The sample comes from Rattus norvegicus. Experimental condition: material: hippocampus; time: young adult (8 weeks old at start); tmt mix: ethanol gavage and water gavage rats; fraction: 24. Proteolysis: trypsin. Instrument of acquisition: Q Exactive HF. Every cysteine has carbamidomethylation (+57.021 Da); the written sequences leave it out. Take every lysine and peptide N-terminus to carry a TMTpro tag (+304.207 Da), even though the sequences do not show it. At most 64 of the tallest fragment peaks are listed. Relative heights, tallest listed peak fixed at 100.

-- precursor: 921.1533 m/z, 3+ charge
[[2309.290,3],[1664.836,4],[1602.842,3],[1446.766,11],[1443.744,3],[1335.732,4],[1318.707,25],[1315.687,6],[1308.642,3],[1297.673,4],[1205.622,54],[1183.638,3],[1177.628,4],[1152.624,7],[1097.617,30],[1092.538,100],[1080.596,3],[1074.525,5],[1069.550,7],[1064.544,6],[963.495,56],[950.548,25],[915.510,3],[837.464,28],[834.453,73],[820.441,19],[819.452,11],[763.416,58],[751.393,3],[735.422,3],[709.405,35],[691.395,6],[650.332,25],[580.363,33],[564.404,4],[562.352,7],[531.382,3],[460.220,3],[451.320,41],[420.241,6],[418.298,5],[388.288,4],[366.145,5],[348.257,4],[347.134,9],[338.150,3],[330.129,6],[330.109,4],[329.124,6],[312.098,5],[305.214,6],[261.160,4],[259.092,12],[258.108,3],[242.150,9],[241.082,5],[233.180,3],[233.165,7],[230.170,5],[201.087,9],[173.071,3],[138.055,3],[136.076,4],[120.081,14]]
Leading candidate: DTELAEELLQW[Dioxidation]FLQEEK
Chance of being right: 0.90
PTMs: dioxidation on W11 | Molecular formula: C112[13C]14H195N23[15N]4O41 | Source protein: Clathrin heavy chain 1 (Cltc, P11442) | Taxon: Rattus norvegicus | Neutral mass: 2760.438 Da
Peak assignments:
120.08,imm. F
201.09,AE internal
233.17,FL-28 internal
241.08,EE-18 internal
242.15,LQ internal
258.11,QE internal
259.09,EE internal
261.16,FL internal
305.21,cleaved tag
330.13,AEE internal
338.15,W[Dioxidation]F-28 internal
347.13,QW[Dioxidation] internal
366.15,W[Dioxidation]F internal
420.24,b_1
451.32,y_1
460.22,LQW[Dioxidation] internal
562.35,y_2-18
580.36,y_2
650.33,b_3
691.40,y_3-18
709.41,y_3
735.42,a_4
763.42,b_4
819.45,y_4-18
820.44,y_4-17
834.45,b_5
837.46,y_4
950.55,y_5
963.50,b_6
1064.54,a_7
1074.53,b_7-18
1080.60,y_6-17
1092.54,b_7
1097.62,y_6
1177.63,a_8
1205.62,b_8
1297.67,y_7-18
1315.69,y_7
1318.71,b_9
1443.74,y_8
1446.77,b_10
1664.84,b_11